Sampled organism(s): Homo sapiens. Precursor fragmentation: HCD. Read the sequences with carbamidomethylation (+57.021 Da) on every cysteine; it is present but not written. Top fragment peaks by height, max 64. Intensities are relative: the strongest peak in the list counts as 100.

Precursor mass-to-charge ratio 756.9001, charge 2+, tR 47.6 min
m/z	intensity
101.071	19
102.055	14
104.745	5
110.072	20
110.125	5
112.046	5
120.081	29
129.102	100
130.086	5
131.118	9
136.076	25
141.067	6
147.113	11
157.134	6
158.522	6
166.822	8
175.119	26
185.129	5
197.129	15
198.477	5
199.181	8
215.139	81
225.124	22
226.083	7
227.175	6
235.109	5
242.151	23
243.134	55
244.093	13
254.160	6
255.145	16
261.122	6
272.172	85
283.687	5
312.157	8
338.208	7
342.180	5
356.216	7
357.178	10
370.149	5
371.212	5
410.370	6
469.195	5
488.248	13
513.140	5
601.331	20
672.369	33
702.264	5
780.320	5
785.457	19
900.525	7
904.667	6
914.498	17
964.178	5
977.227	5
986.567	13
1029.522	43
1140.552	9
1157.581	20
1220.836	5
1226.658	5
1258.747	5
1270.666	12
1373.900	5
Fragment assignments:
immonium Q: 101.071
a1: 102.055
int. LA-CO: 157.134
y1: 175.119
int. LA: 185.129
int. LL-CO: 199.181
a2: 215.139
b2-H2O: 225.124
int. LL: 227.175
int. LQ: 242.151
b2: 243.134
int. QD: 244.093
y2-H2O: 254.160
y2-NH3: 255.145
y2: 272.172
b3-H2O: 338.208
b3: 356.216
int. LQD: 357.178
y4: 488.248
y5: 601.331
y6: 672.369
y7: 785.457
y8: 914.498
y9: 1029.522
y10-NH3: 1140.552
y10: 1157.581
y11: 1270.666
Call: ELLQDELALSEPR, probability 0.99
Mods: none; Monoisotopic mass: 1511.7831 Da; Matched intensity: 61%; Bond coverage: 10 of 12; From protein: Protein phosphatase 1 regulatory subunit 21 (PPP1R21, Q6ZMI0); Position in protein: 74-86; Organism: Homo sapiens; Order not shown by the fragments: E1-L2, S10-E11